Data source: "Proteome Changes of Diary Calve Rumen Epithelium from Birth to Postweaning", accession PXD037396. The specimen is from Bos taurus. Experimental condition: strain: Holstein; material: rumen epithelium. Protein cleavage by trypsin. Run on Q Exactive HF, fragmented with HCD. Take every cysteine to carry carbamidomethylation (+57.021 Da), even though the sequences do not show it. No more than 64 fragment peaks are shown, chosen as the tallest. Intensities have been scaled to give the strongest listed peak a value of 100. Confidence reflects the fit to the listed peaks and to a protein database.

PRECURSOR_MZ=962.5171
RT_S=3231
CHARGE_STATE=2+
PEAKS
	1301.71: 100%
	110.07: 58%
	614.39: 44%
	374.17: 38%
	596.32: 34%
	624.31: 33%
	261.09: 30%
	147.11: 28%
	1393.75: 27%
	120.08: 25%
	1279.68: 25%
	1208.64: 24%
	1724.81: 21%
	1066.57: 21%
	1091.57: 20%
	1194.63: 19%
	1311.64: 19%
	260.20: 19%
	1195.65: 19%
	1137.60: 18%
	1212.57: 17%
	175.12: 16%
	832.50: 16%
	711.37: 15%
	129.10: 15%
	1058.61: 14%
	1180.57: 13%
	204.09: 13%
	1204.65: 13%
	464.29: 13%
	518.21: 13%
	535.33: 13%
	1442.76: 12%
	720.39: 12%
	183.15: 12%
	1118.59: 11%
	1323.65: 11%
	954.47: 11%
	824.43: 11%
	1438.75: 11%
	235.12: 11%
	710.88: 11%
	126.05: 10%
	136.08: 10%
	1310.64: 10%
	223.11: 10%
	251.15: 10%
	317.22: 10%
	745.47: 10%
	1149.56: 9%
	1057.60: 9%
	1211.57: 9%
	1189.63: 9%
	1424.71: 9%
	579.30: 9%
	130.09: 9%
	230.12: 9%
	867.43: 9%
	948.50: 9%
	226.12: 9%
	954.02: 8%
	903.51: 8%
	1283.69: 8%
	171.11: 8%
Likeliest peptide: VSSEDVLHSWAVPSLGLK
Chance of being right: 90%
Modified residues: none; Calculated mass: 1923.0102 Da; Precursor mass error: +4.9 ppm; Share of listed intensity explained: 21%; Measured neutral mass: 1923.020 Da; Stretches of unproven order: V1-D5, V6-H8, S9-A11, P13-L15
Peak annotations: {"H immonium": 110.07, "y_1-H2O": 129.10, "y_1-NH3": 130.09, "y_1": 147.11, "y_2": 260.20, "y_3": 317.22, "b_5": 518.21, "y_6": 614.39, "b_8": 867.43, "y_10": 1057.60, "b_11": 1211.57, "b_12": 1310.64}